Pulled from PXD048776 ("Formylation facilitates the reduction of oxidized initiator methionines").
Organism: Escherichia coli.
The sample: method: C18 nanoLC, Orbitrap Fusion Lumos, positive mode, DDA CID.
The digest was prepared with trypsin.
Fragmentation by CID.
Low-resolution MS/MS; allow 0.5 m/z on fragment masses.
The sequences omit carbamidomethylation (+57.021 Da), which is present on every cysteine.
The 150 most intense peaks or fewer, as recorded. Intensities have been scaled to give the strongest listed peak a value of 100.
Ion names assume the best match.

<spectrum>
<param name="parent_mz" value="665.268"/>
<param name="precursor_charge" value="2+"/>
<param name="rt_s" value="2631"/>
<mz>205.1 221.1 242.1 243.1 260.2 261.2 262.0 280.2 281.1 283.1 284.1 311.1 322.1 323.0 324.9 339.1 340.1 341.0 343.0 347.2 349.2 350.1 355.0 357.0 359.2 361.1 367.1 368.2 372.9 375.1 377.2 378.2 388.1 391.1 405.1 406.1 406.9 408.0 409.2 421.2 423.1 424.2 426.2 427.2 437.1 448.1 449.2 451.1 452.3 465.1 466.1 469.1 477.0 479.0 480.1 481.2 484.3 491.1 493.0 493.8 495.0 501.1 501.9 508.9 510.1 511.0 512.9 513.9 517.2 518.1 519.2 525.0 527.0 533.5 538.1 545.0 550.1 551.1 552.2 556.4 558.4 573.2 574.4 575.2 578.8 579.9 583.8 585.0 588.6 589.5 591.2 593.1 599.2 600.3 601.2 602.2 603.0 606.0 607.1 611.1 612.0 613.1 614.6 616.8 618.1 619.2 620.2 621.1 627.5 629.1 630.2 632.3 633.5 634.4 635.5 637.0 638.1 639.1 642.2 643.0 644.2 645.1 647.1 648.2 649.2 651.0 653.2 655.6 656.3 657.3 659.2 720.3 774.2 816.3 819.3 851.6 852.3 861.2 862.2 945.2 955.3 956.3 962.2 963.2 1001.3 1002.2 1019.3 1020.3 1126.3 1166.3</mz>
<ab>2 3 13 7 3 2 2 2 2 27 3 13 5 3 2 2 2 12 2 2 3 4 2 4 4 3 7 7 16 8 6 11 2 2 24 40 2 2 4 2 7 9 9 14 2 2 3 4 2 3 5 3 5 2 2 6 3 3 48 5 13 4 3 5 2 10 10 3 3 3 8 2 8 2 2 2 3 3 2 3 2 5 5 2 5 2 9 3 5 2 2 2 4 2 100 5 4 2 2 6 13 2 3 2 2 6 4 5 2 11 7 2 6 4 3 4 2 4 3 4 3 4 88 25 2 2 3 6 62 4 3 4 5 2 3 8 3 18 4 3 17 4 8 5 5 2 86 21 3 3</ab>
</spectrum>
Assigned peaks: y3 (367.1), y5 (659.2), y6 (774.2), y7 (861.2), y8 (962.2), y9 (1019.3), y10 2+ (583.8), b2 (311.1), b4 (469.1), b9 (1126.3), y9-H2O (1001.3), b4-H2O (451.1), b6-H2O (653.2), b7-H2O (816.3), a2 (283.1), a3 (340.1), parent-H2O 2+ (656.3), y7 iso1 (862.2), y9 iso1 (1020.3)
Sequences that fit:
  YFGTSDM[Dioxidation]EYGK (fairly high)
Monoisotopic mass: 1328.5231 Da
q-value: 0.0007
Protein's organism: Escherichia coli
Observed mass: 1328.521 Da
Order not shown by the fragments: M7-E8, G10-K11